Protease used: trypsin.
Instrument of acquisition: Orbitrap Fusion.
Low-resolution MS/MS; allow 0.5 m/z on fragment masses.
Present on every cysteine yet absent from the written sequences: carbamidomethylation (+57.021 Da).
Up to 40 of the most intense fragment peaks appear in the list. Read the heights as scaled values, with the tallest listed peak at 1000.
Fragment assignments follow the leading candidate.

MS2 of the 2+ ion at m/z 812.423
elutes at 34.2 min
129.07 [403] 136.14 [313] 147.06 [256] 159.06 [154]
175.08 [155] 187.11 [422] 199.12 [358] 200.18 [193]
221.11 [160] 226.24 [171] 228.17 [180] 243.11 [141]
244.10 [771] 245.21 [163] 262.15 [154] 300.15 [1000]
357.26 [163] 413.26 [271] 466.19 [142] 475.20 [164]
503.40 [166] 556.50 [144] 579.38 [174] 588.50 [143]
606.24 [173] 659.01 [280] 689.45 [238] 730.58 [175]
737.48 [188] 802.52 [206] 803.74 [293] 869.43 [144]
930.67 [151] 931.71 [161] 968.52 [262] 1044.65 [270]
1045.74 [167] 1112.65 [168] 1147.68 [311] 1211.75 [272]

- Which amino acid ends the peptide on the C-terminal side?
  Lysine, K.

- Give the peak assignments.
  300.15 b3 | 244.10 y2 | 187.11 b2 | 129.07 y1-H2O | 803.74 prec-H2O++ | 1211.75 y10 | 413.26 b4 | 147.06 y1 | 737.48 y6 | 226.24 y2-H2O | 1112.65 y9 | 357.26 y3 | 159.06 a2 | 869.43 b8-H2O

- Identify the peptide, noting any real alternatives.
  DALIVDM[+15.9949]IHENIPK
Confidence in the match: secure, 99%

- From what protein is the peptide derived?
  Dihydrolipoyl dehydrogenase (lpdA, P57303), residues 246 to 259.